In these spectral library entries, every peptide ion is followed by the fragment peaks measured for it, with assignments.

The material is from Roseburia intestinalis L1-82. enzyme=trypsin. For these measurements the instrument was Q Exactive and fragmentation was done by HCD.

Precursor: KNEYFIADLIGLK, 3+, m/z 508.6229
110.07 9; 120.08 2; 120.08 100 [F immonium]; 129.10 21 [y1-18];
130.09 11 [y1-17]; 134.99 7; 136.08 21 [Y immonium]; 141.07 2;
143.12 5 [internal IG-28]; 147.11 25 [y1]; 149.02 2; 150.99 3;
157.13 5 [internal IA-28]; 159.08 2 [internal AD-28]; 166.97 13; 168.96 2;
171.11 3 [internal IG]; 173.13 11; 175.12 9; 185.13 5 [internal IA];
185.16 2; 187.07 2 [internal AD]; 199.18 5; 201.12 8 [internal DL-28];
226.12 2 [b2-17]; 229.12 2 [internal DL]; 231.15 6; 233.16 6;
242.19 2 [y2-18]; 243.14 3 [b2]; 244.09 7 [internal NE]; 247.14 2;
260.20 8 [y2]; 284.20 5 [internal LIG]; 300.16 12 [internal IAD]; 317.22 30 [y3];
318.96 7; 355.16 3 [b3-17]; 357.18 5; 372.19 5 [b3];
390.21 2; 399.22 2 [internal DLIG]; 407.16 11 [internal NEY]; 413.24 2 [internal IADL];
420.00 2; 420.99 5; 421.99 12; 422.99 2;
430.30 13 [y4]; 470.26 5; 517.24 3 [b4-18]; 518.22 5 [b4-17];
535.25 10 [b4]; 543.39 11 [y5]; 637.30 3; 645.82 2;
647.29 2; 654.32 4 [a5]; 658.41 23 [y6]; 665.29 5 [b5-17];
682.32 30 [b5]; 729.45 39 [y7]; 795.40 8 [b6]; 842.54 6 [y8]
Confidence: confident, 99%